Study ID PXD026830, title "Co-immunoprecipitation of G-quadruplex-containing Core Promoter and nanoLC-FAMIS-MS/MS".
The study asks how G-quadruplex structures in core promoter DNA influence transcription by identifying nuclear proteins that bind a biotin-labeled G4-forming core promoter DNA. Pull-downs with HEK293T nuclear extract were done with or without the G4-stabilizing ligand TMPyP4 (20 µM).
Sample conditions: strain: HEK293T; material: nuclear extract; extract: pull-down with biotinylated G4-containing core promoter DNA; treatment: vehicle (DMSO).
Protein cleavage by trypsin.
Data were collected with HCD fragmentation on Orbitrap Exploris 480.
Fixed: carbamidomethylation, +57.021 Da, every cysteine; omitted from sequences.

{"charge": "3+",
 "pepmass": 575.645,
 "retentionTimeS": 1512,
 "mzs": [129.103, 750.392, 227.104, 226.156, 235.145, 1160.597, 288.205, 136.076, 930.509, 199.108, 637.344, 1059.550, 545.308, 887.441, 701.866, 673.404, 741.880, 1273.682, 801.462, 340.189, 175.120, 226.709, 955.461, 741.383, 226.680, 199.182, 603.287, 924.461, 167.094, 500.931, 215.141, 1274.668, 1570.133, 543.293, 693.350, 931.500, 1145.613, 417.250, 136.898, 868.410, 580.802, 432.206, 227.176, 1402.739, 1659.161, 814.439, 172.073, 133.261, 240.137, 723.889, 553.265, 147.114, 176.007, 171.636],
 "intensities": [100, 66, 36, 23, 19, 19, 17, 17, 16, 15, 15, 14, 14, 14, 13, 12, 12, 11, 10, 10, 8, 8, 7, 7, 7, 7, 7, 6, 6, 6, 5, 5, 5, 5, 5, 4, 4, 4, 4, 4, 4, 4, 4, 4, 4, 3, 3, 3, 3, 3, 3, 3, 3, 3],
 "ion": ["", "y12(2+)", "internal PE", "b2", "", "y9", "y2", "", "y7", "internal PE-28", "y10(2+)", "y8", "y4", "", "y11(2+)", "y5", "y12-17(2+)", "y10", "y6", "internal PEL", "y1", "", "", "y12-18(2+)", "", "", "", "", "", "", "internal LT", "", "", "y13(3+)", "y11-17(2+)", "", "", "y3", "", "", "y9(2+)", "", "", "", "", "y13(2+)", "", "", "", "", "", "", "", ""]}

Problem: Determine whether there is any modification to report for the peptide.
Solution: The answer is no.

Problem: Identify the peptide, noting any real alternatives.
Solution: PKPELTEEQKQEIR
ID confidence: 0.99